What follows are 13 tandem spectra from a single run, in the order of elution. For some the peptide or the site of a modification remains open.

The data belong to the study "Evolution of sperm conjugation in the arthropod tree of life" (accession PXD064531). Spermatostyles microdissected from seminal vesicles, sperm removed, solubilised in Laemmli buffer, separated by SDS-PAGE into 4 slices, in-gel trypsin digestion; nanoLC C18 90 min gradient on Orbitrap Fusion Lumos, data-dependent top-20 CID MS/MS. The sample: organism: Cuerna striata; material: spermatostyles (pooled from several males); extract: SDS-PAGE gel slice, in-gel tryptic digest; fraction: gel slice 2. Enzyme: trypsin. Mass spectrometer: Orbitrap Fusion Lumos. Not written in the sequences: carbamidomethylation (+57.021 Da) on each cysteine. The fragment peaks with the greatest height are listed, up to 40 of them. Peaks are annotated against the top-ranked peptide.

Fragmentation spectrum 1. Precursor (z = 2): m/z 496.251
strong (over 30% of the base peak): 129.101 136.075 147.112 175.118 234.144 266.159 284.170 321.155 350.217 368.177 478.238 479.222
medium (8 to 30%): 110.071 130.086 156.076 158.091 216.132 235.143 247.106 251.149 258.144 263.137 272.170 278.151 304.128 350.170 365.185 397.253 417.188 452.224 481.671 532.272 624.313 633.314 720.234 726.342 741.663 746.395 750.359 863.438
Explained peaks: no assignments
ID: no confident match

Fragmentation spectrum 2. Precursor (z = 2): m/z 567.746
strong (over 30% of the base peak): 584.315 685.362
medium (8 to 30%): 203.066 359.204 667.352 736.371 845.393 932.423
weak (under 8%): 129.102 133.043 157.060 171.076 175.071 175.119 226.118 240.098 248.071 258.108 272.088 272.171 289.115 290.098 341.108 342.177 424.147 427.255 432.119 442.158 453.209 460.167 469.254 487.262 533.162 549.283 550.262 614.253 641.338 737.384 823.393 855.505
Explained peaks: no assignments
ID: no peptide assigned

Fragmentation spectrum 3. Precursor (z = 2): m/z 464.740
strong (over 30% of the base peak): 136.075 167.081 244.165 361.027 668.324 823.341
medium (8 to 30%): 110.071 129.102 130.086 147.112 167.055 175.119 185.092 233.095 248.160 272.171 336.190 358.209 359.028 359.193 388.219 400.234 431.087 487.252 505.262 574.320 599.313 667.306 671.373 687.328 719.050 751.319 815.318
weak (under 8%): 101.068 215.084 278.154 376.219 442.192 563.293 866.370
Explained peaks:
y1 +K 147.11
y2 +P 244.17
y3 +D 359.19
y6 +IQA 671.37
y6^2 336.19
y1-18 129.10
y1-17 130.09
b6-18 667.31
ID: QEIQADPK (75%)

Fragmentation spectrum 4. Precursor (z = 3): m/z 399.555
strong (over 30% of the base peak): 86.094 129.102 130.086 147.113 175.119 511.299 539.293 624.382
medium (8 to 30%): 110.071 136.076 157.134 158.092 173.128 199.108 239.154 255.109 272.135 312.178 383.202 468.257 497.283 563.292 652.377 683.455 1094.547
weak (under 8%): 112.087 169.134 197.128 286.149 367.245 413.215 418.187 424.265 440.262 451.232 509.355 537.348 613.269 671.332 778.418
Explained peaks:
y1 +R 175.12
b3 +RPL 367.25
y1-17 158.09
y3-17 272.14
Imm-L/I 86.09
Imm-R-17 112.09
ID: RPLPTTNQGGR (35%)

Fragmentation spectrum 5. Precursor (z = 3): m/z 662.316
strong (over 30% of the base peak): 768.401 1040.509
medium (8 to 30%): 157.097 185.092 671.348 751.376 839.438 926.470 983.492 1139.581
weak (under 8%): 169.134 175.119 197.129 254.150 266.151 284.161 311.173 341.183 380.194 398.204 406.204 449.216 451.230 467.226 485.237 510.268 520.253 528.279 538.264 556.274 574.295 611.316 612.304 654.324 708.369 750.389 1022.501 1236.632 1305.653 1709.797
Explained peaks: no assignments
ID: not identified

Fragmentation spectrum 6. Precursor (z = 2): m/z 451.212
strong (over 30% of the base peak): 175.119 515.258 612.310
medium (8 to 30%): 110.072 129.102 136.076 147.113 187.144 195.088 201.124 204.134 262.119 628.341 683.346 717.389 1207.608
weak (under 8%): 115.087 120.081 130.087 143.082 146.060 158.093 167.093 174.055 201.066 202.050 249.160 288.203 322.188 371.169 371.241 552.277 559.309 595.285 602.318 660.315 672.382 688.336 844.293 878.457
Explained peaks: no assignments
ID: no reliable match

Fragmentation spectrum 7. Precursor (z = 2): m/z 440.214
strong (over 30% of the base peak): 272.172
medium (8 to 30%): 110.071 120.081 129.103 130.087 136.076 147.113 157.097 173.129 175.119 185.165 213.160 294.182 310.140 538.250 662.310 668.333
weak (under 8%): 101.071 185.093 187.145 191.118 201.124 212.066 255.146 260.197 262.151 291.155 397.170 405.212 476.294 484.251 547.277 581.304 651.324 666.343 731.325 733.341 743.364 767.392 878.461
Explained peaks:
y1 +K 147.11
y2 +F 294.18
y4 +DE 538.25
y5 +I 651.32
y1-18 129.10
y1-17 130.09
y3-18 405.21
b2-17 212.07
Imm-F 120.08
ID: NNIDEFK (85%)
Modifications: none
Formula: C38H58N10O14

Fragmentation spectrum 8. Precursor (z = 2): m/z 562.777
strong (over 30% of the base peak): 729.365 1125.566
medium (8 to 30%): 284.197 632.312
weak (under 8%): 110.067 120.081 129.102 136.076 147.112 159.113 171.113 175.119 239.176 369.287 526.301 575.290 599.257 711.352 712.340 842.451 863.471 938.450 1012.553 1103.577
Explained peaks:
y1 +K 147.11
y8 938.45
y1-18 129.10
a2 159.11
Imm-Y 136.08
ID: SVDIDVEGYK (60%)

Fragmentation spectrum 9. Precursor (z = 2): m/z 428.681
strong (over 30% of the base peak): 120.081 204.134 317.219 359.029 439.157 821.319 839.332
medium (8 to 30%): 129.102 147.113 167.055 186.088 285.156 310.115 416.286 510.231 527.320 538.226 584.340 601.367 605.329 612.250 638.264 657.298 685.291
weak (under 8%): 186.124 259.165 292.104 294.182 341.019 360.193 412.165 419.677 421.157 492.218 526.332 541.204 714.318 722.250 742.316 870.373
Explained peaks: no assignments
ID: none found

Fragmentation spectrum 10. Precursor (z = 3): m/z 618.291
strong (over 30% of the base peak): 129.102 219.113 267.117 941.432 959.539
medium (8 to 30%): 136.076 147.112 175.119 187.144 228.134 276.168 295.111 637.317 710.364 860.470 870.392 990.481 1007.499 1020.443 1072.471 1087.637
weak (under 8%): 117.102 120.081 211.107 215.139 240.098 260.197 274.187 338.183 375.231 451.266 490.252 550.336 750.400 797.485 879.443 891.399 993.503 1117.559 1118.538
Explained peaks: no assignments
ID: unknown
Several fragments fit a peptide of similar m/z: YMACCVLYR, charge 2, m/z 618.27; its peaks: y1 175.12, b2 295.11, y2 338.18, y3 451.27, y4 550.34, y5 710.36, y6 870.39, y7 941.43, y8 1072.47

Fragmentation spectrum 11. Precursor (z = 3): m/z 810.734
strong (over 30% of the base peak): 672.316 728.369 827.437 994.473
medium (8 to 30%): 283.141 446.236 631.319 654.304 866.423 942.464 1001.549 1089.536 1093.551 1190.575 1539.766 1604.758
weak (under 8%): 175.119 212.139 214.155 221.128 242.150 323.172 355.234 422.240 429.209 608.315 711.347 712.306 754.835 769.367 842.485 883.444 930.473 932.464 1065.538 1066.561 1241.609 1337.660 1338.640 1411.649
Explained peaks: no assignments
ID: unassigned

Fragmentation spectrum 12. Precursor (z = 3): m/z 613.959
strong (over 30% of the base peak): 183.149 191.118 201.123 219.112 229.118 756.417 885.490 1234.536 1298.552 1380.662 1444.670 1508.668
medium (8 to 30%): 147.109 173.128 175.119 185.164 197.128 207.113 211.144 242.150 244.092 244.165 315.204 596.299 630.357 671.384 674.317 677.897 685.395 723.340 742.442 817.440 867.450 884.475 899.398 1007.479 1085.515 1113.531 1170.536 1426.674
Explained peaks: no assignments
ID: no reliable match

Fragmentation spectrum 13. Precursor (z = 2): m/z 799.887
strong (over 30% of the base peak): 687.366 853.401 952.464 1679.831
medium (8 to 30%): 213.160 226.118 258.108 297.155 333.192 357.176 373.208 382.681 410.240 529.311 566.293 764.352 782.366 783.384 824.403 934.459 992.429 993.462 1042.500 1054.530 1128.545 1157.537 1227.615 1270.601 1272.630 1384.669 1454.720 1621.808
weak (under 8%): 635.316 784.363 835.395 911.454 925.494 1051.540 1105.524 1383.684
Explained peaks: no assignments
ID: unknown
Several fragments fit a peptide of similar m/z: HSVELSEAVVGAEVLPQALLDMSHPDQTVK, charge 4, m/z 800.66; its peaks: b5 566.29, y6 687.37, b7 782.37, b8 853.40, y8 911.45, y9 1042.50, b10 1051.54